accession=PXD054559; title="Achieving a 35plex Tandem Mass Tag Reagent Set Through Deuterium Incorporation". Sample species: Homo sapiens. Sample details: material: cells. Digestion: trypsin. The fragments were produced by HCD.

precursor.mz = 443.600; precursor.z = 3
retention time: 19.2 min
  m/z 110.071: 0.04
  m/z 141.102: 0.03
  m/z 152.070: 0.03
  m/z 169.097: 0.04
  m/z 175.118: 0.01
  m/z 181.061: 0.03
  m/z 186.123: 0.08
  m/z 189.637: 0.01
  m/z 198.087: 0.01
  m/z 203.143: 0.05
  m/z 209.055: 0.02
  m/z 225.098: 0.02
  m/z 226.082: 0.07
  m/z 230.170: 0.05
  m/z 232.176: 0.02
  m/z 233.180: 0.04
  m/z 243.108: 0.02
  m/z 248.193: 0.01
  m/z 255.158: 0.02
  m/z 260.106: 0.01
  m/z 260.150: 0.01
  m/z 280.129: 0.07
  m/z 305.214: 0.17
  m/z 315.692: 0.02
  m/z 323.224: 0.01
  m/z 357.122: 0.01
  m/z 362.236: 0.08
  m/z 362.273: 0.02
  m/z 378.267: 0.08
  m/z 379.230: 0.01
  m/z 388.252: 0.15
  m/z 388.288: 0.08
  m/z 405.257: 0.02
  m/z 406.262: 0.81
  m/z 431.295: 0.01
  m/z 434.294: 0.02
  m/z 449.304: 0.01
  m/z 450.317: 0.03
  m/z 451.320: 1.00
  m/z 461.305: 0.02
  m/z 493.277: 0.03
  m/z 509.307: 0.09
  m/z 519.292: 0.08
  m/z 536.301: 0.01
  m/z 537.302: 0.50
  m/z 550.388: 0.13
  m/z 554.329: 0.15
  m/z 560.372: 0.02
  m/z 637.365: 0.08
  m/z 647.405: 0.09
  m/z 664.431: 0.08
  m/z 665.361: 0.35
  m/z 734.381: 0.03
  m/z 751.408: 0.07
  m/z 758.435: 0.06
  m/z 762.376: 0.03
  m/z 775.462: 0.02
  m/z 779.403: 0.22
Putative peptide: [+304.2071]-ASAMNVK[+304.2071] (80%)
Observed mass: 1327.778 Da
Matched peaks:
m/z 451.320: y1
m/z 550.388: y2
m/z 664.431: y3
m/z 665.361: b4
m/z 779.403: b5
m/z 434.294: y1-NH3
m/z 647.405: y3-NH3
m/z 762.376: b5-NH3
m/z 637.365: a4
m/z 751.408: a5
m/z 305.214: tag ion